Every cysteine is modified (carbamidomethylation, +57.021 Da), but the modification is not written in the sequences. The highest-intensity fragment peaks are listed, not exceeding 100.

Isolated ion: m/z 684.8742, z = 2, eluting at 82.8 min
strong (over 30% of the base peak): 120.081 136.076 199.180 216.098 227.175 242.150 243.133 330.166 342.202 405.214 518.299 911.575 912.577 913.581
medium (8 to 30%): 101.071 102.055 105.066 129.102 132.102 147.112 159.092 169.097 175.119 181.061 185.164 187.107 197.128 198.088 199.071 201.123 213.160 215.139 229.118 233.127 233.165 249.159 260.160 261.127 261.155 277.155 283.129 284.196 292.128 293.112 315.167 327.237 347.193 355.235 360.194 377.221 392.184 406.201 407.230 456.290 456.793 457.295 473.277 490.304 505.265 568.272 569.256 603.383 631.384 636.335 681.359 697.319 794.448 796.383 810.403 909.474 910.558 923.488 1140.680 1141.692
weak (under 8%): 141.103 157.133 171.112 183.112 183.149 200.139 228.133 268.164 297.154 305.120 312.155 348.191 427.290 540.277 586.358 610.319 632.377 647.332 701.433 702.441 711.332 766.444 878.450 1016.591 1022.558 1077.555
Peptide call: LLGAYLYEVSQL
Estimated probability: 99%
Molecular formula: C65H101N13O19
Calculated mass: 1367.7337 Da
Error: +0.1 ppm
Explained intensity: 41%
Bonds covered: 10 of 11
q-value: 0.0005
Protein match: Peptidase M20 dimerisation domain-containing protein (PSYICH_LOCUS504, A0A9P0CKF8)
Residues: 466-477
Residues the ladder does not order: none
Peak assignments: y1 = 132.102, y2 = 260.160, y3 = 347.193, b2 = 227.175, b3 = 284.196, b4 = 355.235, b5 = 518.299, b6 = 631.384, b7 = 794.448, b8 = 923.488, b9 = 1022.558, y2-H2O = 242.150, y2-NH3 = 243.133, y3-NH3 = 330.166, a2 = 199.180, a4 = 327.237, a5 = 490.304, a6 = 603.383, int. GAY = 292.128, int. VSQ-H2O = 297.154, int. VSQ = 315.167, int. AYL = 348.191, int. YEV = 392.184, int. LGAY = 405.214, int. LYE = 406.201, int. LYEV = 505.265, Q immonium = 101.071, E immonium = 102.055, Y immonium = 136.076

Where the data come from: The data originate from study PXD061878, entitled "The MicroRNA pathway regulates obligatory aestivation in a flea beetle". Species sampled: Psylliodes chrysocephalus. Recorded for this sample: material: whole body, adult females (pool of 4). Protease used: trypsin. Run on Q Exactive, fragmented with HCD.